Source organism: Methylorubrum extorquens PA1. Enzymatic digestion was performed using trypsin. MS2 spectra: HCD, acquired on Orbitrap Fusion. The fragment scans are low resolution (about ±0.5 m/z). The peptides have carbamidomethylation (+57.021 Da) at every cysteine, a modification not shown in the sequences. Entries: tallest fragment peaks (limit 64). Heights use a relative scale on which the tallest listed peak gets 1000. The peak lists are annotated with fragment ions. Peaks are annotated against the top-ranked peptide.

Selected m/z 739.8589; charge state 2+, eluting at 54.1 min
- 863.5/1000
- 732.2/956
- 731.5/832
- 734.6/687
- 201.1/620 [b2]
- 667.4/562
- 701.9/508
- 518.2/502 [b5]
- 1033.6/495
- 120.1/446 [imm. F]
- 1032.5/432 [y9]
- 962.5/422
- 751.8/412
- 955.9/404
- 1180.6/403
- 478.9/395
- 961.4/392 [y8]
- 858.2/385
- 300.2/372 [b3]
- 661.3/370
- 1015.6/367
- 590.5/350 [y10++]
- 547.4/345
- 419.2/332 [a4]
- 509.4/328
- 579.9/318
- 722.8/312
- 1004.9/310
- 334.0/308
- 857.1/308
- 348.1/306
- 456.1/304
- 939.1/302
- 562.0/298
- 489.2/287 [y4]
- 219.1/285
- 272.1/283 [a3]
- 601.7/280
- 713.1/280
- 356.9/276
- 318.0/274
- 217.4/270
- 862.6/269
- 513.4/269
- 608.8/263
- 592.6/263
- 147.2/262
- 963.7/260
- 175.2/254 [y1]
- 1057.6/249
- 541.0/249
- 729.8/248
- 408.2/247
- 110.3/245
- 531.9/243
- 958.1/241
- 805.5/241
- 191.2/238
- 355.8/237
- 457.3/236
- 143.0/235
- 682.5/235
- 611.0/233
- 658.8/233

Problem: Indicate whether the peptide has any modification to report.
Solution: No, none to report.

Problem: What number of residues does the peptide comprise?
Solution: Length: 13 residues.

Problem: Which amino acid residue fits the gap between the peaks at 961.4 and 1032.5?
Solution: It works out to 71.1, which fits alanine (A) (residue mass 71.0).

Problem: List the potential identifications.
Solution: EAVFAVMQNNAER
Match confidence: secure, 99%

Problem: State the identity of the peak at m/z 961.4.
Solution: The ion observed at m/z 961.4 is y8. It represents the last 8 residues (VMQNNAER), charge 1+.

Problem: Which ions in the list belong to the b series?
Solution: b2, b3 and b5.

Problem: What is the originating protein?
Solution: Probable potassium transport system protein Kup (kup, A0AAX3WQL8), residues 609 to 621.

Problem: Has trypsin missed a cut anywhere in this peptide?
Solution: No missed cleavages.